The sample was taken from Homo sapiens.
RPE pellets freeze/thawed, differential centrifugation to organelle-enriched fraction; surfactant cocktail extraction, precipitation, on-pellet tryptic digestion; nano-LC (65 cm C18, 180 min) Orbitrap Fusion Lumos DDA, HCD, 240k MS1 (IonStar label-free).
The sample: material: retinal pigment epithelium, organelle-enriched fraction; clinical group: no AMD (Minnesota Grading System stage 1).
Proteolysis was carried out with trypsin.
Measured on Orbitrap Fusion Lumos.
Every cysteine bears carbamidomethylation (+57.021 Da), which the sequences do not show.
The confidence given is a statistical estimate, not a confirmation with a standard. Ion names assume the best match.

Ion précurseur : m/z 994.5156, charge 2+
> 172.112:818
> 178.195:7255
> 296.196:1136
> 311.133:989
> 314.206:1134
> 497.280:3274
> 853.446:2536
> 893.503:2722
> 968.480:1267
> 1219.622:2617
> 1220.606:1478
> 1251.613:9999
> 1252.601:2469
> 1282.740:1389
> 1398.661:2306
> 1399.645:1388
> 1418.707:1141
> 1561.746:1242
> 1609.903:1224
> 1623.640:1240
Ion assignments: 1251.613: y11 | 497.280: y4 | 853.446: y8 | 1398.661: y12 | 968.480: y9 | 1561.746: y13 | 296.196: b3-18 | 314.206: b3
Peptide: ILSLYFPWDGAEVPPQR, probability 90%
Modified residues: none
Elemental formula: C95H138N22O25
Mass error: -1.9 ppm
Precursor neutral mass: 1987.017 Da
Peptide ends: one end was not made by the enzyme